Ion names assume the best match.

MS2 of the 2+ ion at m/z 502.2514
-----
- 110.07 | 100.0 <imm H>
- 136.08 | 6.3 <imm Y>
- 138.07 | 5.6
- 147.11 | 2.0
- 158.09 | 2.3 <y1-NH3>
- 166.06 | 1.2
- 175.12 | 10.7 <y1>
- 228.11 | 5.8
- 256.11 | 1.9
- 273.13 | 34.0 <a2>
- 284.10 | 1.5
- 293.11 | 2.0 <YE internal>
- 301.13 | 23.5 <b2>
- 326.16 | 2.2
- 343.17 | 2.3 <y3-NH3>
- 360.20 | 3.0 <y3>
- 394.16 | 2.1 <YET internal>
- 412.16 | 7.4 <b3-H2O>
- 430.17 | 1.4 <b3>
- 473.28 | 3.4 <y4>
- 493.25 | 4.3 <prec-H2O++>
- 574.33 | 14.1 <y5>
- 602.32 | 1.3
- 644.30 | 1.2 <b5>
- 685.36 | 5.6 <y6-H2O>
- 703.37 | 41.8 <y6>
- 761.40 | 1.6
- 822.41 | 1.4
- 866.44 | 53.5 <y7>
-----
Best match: HYETLANR
Conf.: 99%
Share of listed intensity explained: 93%
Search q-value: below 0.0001
Order not shown by the fragments: A6-N7

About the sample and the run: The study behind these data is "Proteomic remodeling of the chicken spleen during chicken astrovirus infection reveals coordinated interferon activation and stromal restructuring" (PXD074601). Sample source (organism): Gallus gallus. Spleen homogenized in SDS buffer, FASP digestion with trypsin/LysC after TCEP reduction and MMTS alkylation; nanoAcquity UPLC RP-18 160 min gradient, Q Exactive, data-dependent top-12 MS/MS, label-free quantification. Recorded for this sample: strain: specific-pathogen-free White Leghorn; material: spleen; time: 4 days post-infection. Peptides were generated by digestion with trypsin. Acquisition was done on Q Exactive.